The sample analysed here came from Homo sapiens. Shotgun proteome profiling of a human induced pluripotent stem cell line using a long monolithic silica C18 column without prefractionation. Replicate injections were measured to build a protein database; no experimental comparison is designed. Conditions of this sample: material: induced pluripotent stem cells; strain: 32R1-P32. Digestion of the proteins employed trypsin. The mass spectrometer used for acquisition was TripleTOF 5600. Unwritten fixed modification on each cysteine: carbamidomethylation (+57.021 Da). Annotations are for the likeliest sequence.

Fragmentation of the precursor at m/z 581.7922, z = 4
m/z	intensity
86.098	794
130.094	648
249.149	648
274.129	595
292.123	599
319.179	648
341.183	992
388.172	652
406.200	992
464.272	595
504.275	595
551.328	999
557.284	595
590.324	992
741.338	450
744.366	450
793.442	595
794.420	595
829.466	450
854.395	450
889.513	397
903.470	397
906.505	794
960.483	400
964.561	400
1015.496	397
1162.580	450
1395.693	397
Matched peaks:
  406.200 y4
  590.324 y6
  86.098 immonium L/I
  319.179 y3
  1162.580 b11
  960.483 y18 2+
  903.470 y9
Peptide matches:
* GSFINISQMIACVGQQAISGSR | good, 90%
Modifications: only the fixed ones
Chemical formula: C97H162N30O32S2
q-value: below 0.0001
Protein match: DNA-directed RNA polymerase III subunit RPC1 (POLR3A, O14802)
Protein's organism: Homo sapiens
Neutral mass: 2323.140 Da
Order not fixed by the main ion series: G1-I4, N5-A11, C12-V13, G14-Q16, A17-I18, G20-R22